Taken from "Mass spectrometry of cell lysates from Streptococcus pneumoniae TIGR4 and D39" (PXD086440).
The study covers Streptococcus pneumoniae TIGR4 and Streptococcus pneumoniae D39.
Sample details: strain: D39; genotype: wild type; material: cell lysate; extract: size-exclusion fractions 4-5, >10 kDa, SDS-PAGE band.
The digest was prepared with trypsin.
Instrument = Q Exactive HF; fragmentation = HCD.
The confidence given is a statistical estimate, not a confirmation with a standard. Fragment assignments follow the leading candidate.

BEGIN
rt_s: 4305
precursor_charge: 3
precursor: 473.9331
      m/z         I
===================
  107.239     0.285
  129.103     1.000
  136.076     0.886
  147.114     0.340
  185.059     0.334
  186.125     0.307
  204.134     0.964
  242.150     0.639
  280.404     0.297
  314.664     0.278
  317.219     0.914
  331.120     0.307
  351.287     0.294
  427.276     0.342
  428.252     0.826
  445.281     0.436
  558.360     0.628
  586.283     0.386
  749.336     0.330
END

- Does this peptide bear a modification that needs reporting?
  Negative.

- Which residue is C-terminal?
  K (lysine).

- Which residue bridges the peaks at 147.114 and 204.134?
  Gap: 57.020 | Match: glycine (G) | Residue mass: 57.021

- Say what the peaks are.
  y1 147.11; y2 204.13; y3 317.22; y4 445.28; y5 558.36; b5 586.28; b6 749.34; y1-H2O 129.10; y2-H2O 186.13; y4-NH3 428.25; int. IQ 242.15; imm(Y) 136.08

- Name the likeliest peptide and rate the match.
  1. DDLKNYLIQLGK - 0.99

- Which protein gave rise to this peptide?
  UTP--glucose-1-phosphate uridylyltransferase (cap4C, P58313, Streptococcus pneumoniae), residues 282 to 293.

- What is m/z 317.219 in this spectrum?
  The ion y3 accounts for m/z 317.219: the last 3 residues (LGK), charge 1+.

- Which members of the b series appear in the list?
  b5 and b6.